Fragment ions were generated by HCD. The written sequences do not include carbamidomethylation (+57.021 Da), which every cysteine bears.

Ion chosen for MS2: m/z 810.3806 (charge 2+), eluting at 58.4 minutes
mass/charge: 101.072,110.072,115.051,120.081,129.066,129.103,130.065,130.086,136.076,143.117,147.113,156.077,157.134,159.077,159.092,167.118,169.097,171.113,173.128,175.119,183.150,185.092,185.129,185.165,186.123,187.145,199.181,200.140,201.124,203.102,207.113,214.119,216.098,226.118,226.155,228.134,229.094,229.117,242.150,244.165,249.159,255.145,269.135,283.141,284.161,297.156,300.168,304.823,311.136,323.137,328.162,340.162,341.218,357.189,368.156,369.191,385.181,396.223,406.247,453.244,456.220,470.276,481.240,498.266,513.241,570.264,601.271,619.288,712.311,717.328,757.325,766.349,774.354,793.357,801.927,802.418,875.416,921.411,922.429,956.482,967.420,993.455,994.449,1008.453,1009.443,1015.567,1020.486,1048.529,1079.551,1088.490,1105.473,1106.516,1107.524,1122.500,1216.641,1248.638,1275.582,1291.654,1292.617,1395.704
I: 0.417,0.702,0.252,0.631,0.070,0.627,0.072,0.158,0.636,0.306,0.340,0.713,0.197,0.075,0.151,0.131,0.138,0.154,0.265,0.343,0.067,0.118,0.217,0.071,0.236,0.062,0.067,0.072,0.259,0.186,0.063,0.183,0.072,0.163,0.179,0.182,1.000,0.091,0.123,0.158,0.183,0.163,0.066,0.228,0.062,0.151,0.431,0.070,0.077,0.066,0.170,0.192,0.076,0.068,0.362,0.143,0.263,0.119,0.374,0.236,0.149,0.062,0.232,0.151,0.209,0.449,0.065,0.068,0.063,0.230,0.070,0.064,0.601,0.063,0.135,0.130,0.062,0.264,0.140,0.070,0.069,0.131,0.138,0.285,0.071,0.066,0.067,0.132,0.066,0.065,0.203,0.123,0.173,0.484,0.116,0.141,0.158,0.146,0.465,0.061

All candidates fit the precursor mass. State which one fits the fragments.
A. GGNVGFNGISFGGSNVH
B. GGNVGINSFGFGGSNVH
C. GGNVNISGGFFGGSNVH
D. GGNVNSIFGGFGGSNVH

B: GGNVGINSFGFGGSNVH. Matched b and y ions per candidate: 14 for A, 18 for B, 13 for C and 13 for D.

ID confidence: 0.99
Identified fragments:
- y1, 156.077
- y2, 255.145
- y3, 369.191
- y4, 456.220
- y5, 513.241
- y6, 570.264
- y7, 717.328
- y8, 774.354
- y9, 921.411
- y10, 1008.453
- y11, 1122.500
- y13, 1292.617
- b2, 115.051
- b3, 229.094
- b4, 328.162
- b5, 385.181
- b6, 498.266
- b12, 1107.524
- y8-NH3, 757.325
- y11-NH3, 1105.473
- y13-NH3, 1275.582
- b4-NH3, 311.136
- b5-NH3, 368.156
- b6-NH3, 481.240
- a4, 300.168
- a5, 357.189
- a6, 470.276
- int(GI-CO), 143.117
- int(GI), 171.113
- int(NV-CO), 186.123
- int(IN-CO), 200.140
- int(NV), 214.119
- int(IN), 228.134
- immonium H, 110.072
- immonium F, 120.081